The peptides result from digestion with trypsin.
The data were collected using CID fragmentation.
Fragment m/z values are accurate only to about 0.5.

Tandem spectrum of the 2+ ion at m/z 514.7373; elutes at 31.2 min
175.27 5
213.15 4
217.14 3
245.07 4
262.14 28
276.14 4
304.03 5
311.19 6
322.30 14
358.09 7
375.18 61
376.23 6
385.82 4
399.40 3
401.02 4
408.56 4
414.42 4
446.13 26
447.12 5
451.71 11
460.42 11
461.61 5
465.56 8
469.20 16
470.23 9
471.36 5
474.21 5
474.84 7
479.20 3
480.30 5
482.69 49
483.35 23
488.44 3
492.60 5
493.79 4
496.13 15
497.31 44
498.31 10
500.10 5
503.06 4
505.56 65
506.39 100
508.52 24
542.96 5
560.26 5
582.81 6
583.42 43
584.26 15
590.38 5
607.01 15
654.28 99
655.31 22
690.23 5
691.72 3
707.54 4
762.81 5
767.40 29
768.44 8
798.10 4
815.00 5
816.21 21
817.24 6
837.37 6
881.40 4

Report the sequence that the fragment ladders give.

The 2+ precursor ion, m/z 514.7373, has neutral mass 1027.460 Da.

y ladder, starting at 19.018 for water plus a proton, read from the C-terminus:
y1 175.27: +156.25 = R
y2 322.30: +147.03 = possibly F, or M(+15.99)
y3 469.20: +146.90 = F
y4 583.42: +114.22 = N
y5 654.28: +70.86 = A
y6 767.40: +113.12 = L/I
y7 881.40: +114.00 = N
Between the last y ion and the whole peptide (MH+): 147.07 = possibly F, or M(+15.99)

b series from the N-terminal end, starting value H+ (1.007):
b2 262.14: +261.13 = a gap that may be F + N, or M(+15.99) + N (this step gives no order)
b3 375.18: +113.04 = L/I
b4 446.13: +70.95 = A
b5 560.26: +114.13 = N
Step from the last b ion to MH+ less water: 450.20 = an unread stretch

Sequence with mass gaps: [gap 147.07]NLANF[gap 147.03]R. Mass does not tell L from I, so L stands for either.

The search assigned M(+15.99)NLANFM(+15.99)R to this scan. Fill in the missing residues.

147.07 Da is M(+15.99), whose residues add up to 147.035.
147.03 Da is M(+15.99), whose residues add up to 147.035.
Peptide mass: 1027.458 Da (calculated).

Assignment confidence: 0.99
Peaks accounted for: y5 (654.28), prec-18(2+) (505.56), b3 (375.18), y4 (583.42), y6 (767.40), b2 (262.14), b4 (446.13), y5 13C (655.31), y3 (469.20), y4 13C (584.26), y2 (322.30), y6 13C (768.44), b3-17 (358.09), b3 13C (376.23), b7-17 (837.37), y1 (175.27), b6-17 (690.23), b4 13C (447.12), b5 (560.26), y7 (881.40), b2-17 (245.07)